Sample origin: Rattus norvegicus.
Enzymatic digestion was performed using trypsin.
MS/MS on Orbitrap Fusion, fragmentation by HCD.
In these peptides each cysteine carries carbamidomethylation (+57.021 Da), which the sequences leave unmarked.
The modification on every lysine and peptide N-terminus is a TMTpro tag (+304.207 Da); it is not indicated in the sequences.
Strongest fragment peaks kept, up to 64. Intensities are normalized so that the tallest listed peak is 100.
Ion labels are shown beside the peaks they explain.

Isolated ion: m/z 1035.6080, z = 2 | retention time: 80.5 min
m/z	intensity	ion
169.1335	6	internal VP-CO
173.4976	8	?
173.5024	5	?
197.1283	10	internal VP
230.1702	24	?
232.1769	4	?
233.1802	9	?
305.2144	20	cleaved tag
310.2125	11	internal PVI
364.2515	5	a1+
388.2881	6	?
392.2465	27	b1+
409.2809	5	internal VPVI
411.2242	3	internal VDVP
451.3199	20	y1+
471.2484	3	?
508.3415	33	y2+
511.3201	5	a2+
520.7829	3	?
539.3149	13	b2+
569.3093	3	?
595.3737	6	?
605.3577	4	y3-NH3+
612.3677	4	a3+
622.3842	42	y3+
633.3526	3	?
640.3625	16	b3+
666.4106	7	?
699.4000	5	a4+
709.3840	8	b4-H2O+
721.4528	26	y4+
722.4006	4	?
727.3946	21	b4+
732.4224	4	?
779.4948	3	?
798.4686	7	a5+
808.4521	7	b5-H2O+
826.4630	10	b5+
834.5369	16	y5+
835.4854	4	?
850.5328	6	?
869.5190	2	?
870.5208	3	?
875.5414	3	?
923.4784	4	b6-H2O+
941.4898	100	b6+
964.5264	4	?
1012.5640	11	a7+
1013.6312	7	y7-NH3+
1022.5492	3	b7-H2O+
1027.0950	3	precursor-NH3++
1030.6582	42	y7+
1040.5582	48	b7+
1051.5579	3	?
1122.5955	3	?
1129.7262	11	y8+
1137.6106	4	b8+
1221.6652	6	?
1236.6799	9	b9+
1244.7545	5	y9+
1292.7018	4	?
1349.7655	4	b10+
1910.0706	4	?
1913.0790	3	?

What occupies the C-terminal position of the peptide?
Lysine, K.

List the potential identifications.
SFTSVDVPVIVNGK
How sure: 0.99

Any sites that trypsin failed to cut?
Zero missed sites.

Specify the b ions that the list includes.
b1, b2, b3, b4, b5, b6, b7, b8, b9 and b10.